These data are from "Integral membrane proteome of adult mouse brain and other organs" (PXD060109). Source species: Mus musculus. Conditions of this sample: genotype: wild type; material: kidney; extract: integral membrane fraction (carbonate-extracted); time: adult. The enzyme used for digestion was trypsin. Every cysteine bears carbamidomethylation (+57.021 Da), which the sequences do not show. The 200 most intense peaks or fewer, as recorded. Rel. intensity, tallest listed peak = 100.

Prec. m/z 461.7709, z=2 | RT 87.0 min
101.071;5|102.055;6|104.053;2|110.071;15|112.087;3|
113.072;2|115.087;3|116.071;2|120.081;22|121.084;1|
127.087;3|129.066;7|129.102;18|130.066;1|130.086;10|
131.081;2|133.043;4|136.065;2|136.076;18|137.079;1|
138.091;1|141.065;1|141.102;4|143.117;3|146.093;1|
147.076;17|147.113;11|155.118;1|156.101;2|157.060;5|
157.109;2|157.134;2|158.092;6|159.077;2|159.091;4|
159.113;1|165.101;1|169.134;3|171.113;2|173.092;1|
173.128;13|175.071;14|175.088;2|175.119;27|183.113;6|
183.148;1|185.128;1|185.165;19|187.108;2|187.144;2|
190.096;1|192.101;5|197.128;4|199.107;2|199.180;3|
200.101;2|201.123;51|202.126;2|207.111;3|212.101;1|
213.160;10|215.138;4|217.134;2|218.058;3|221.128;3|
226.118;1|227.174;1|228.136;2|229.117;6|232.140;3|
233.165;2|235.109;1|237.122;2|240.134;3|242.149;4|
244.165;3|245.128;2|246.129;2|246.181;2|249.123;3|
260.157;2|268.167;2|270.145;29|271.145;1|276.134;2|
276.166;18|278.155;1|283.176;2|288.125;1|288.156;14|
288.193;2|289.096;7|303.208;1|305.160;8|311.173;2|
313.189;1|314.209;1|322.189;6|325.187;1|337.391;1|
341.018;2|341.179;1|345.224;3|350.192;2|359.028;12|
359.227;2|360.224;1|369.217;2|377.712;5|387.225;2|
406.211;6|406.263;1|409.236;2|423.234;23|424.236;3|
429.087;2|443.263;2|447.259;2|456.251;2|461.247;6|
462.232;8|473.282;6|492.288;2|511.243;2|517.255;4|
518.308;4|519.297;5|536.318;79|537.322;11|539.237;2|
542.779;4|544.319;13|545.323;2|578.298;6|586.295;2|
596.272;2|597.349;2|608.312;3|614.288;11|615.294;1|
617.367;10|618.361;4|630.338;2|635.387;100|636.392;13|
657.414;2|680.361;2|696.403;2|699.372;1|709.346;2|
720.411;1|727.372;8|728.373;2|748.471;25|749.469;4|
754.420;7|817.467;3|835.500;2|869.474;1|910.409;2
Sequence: SSIVLTFR
Confidence in the match: 99%
PTMs: none
Molecular formula: C42H71N11O12
Monoisotopic mass: 921.5284 Da
Precursor error: -1.2 ppm
Intensity explained: 58%
Bonds covered: 7 of 7
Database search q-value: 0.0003
Taxon: Mus musculus
Neutral mass: 921.527 Da
Order not shown by the fragments: none
Peak identities:
m/z 175.119: y(1)
m/z 322.189: y(2)
m/z 423.234: y(3)
m/z 536.318: y(4)
m/z 635.387: y(5)
m/z 748.471: y(6)
m/z 835.500: y(7)
m/z 175.071: b(2)
m/z 288.156: b(3)
m/z 387.225: b(4)
m/z 157.109: y(1)-H2O
m/z 158.092: y(1)-NH3
m/z 305.160: y(2)-NH3
m/z 406.211: y(3)-NH3
m/z 518.308: y(4)-H2O
m/z 519.297: y(4)-NH3
m/z 618.361: y(5)-NH3
m/z 157.060: b(2)-H2O
m/z 270.145: b(3)-H2O
m/z 369.217: b(4)-H2O
m/z 147.076: a(2)
m/z 260.157: a(3)
m/z 359.227: a(4)
m/z 173.128: int. SI-CO
m/z 183.113: int. SI-H2O
m/z 185.165: int. IV-CO
m/z 187.144: int. LT-CO
m/z 197.128: int. LT-H2O
m/z 201.123: int. SI
m/z 213.160: int. IV
m/z 215.138: int. LT
m/z 221.128: int. TF-CO
m/z 249.123: int. TF
m/z 314.209: int. VLT
m/z 112.087: R-NH3 immonium
m/z 120.081: F immonium
m/z 121.084: F immonium iso1
m/z 202.126: int. SI iso1
m/z 271.145: b(3)-H2O iso1
m/z 424.236: y(3) iso1
m/z 537.322: y(4) iso1
m/z 636.392: y(5) iso1
m/z 749.469: y(6) iso1